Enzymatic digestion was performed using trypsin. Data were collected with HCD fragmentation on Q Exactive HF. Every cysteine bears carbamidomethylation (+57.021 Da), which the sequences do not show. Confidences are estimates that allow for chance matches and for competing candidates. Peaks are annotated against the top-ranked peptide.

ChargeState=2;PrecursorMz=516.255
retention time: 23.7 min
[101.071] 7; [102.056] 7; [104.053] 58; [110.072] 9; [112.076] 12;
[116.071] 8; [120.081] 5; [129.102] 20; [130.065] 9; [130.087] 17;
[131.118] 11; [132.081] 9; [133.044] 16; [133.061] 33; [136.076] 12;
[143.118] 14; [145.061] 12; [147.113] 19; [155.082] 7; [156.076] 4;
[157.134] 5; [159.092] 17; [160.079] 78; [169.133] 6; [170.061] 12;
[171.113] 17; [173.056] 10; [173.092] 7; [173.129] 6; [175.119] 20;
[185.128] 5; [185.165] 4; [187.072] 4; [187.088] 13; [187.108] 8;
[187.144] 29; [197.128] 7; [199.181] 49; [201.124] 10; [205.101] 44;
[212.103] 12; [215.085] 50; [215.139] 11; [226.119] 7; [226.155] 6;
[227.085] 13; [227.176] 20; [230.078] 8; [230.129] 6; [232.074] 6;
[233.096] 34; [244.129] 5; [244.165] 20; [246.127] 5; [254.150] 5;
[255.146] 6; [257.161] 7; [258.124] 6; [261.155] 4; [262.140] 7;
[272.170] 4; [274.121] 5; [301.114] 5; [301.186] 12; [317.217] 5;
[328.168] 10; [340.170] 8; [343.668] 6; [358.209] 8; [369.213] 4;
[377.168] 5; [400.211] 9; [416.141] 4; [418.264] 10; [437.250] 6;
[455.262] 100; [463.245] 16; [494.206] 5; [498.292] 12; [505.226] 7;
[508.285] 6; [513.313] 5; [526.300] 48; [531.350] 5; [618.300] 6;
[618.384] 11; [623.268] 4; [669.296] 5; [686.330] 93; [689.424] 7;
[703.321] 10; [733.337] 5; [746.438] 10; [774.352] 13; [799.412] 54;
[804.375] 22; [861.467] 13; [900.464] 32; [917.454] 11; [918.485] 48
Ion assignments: 455.262 -> y5 | 686.330 -> y7 | 104.053 -> imm M | 799.412 -> y8 | 215.085 -> b2-H2O | 526.300 -> y6 | 205.101 -> a2 | 233.096 -> b2 | 900.464 -> y9 | 187.144 -> internal TL-CO | 129.102 -> y1-H2O | 244.165 -> y2 | 147.113 -> y1 | 130.087 -> y1-NH3 | 133.044 -> imm C(cam) | 212.103 -> internal PGG | 301.186 -> y3 | 215.139 -> internal TL | 328.168 -> b3-H2O | 400.211 -> y8²⁺ | 358.209 -> y4 | 197.128 -> internal TL-H2O | 226.119 -> internal APG | 155.082 -> internal PG | 226.155 -> y2-H2O | 343.668 -> y7²⁺ | 232.074 -> internal CA | 274.121 -> internal LC | 246.127 -> internal LC-CO
Putative peptide: MTLCAPGGPK
Match confidence: 99%
Theoretical neutral mass: 1030.4940 Da
Bond coverage: 9 of 9